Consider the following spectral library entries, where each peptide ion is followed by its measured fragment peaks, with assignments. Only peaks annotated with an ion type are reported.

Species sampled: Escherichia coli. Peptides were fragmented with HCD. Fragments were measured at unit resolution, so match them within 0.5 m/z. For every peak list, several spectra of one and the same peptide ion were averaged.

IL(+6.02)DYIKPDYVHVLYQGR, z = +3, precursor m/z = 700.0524
-----
342.21(47) y3-H2O
437.00(50) y7++
505.32(21) y4-H2O
523.36(32) y4
567.91(18) y9++
636.38(91) y5
637.37(35) y5 isotope
662.69(42) y16+++
673.87(57) y11++
682.61(30) b11++
732.19(15) b12++
735.47(68) y6
736.48(31) y6 isotope
872.55(47) y7
873.55(29) y7 isotope
993.19(18) y16++
1226.72(37) b10
1227.67(18) b10 isotope
1346.71(100) y11
1347.72(67) y11 isotope
-----
Confidence in the match: 99%